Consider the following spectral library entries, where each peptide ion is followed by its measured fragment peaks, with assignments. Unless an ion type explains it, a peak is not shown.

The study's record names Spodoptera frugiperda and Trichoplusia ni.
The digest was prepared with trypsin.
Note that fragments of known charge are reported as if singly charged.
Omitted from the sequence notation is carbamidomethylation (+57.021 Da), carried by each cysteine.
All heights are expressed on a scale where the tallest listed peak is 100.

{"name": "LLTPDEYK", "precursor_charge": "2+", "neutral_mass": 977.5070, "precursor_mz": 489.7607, "msms": {"129.10": [8, "y1-H2O"],"130.09": [4, "y1-NH3"],"136.08": [1, "Imm-Y"],"147.11": [10, "y1"],"187.14": [2, "LT-CO internal"],"199.11": [2, "TP internal"],"199.18": [78, "a2"],"213.09": [5, "PD internal"],"215.14": [6, "LT internal"],"227.18": [38, "b2"],"245.08": [2, "DE internal"],"292.17": [2, "y2-H2O"],"310.18": [20, "y2"],"314.13": [5, "TPD internal"],"326.15": [17, "y5²⁺"],"328.22": [4, "b3"],"342.13": [13, "PDE internal"],"367.67": [5, "y6-H2O²⁺"],"376.68": [8, "y6²⁺"],"421.20": [8, "y3-H2O"],"424.21": [7, "y7-H2O²⁺"],"439.22": [16, "y3"],"443.18": [11, "TPDE internal"],"505.19": [7, "PDEY internal"],"554.25": [14, "y4"],"651.30": [79, "y5"],"734.34": [8, "y6-H2O"],"752.35": [100, "y6"],"847.43": [12, "y7-H2O"],"865.43": [20, "y7"]}}
Match probability: 0.99

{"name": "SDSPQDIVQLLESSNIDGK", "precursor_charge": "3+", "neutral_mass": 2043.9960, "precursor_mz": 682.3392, "msms": {"175.07": [5, "a2"],"199.18": [6, "LL-CO internal"],"202.08": [3, "SN internal"],"203.07": [15, "b2"],"204.13": [15, "y2"],"214.16": [3, "QL-CO internal"],"215.14": [4, "LE-CO internal"],"226.12": [9, "PQ internal"],"227.18": [3, "LL internal"],"228.13": [11, "VQ internal"],"242.15": [3, "QL internal"],"243.13": [6, "LE internal"],"289.11": [3, "SSN internal"],"290.10": [7, "b3"],"319.16": [24, "y3"],"341.15": [25, "PQD internal"],"341.22": [3, "IVQ internal"],"418.16": [3, "ESSN internal"],"428.18": [10, "DSPQ internal"],"432.25": [9, "y4"],"454.23": [12, "PQDI internal"],"515.21": [5, "b5"],"546.29": [17, "y5"],"553.30": [8, "PQDIV internal"],"612.23": [14, "b6-H2O"],"630.24": [15, "b6"],"633.32": [21, "y6"],"720.35": [65, "y7"],"725.31": [19, "b7-H2O"],"743.32": [31, "b7"],"824.38": [8, "b8-H2O"],"831.38": [22, "y8-H2O"],"842.39": [24, "b8"],"849.40": [100, "y8"],"944.47": [7, "y9-H2O"],"952.43": [6, "b9-H2O"],"953.44": [6, "b9-H2O 13C"],"962.48": [64, "y9"],"970.45": [26, "b9"],"1065.52": [8, "b10-H2O"],"1075.57": [31, "y10"],"1083.54": [19, "b10"],"1185.61": [6, "y11-H2O"],"1186.60": [7, "y11-NH3"],"1203.62": [10, "y11"]}}
Match probability: 0.99

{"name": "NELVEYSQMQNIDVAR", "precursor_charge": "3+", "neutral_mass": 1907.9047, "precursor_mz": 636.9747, "msms": {"136.08": [37, "Imm-Y"],"175.12": [30, "y1"],"216.10": [19, "a2"],"244.09": [93, "b2"],"345.23": [25, "y3"],"357.18": [23, "b3"],"460.25": [74, "y4"],"687.38": [100, "y6"],"815.45": [37, "y7"],"946.47": [38, "y8"]}}
Match probability: 0.99